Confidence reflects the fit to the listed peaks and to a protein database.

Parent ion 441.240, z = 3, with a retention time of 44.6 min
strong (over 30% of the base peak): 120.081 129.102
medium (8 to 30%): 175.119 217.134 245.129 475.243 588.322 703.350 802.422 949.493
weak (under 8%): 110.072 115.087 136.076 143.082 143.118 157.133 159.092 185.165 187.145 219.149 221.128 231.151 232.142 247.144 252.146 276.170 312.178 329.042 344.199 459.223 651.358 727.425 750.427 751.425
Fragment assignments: y(1) +R at 175.119, y(2) +H at 312.178, y(3) +Y at 475.243, y(4) +L at 588.322, y(5) +D at 703.350, y(6) +V at 802.422, y(7) +F at 949.493, b(2) +FK at 276.170, internal PFV at 344.199, internal PFVD at 459.223, imm. H at 110.072, imm. F at 120.081, imm. Y at 136.076
Hits:
#1 FKPFVDLYHR (near certain, 99%)
Matched intensity: 39%; Stretches of unproven order: F1-K2

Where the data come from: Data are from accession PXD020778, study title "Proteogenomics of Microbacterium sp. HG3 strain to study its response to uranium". Source species: Microbacterium sp. Experimental condition: strain: HG3. The peptides result from digestion with trypsin. Instrument of acquisition: Q Exactive HF.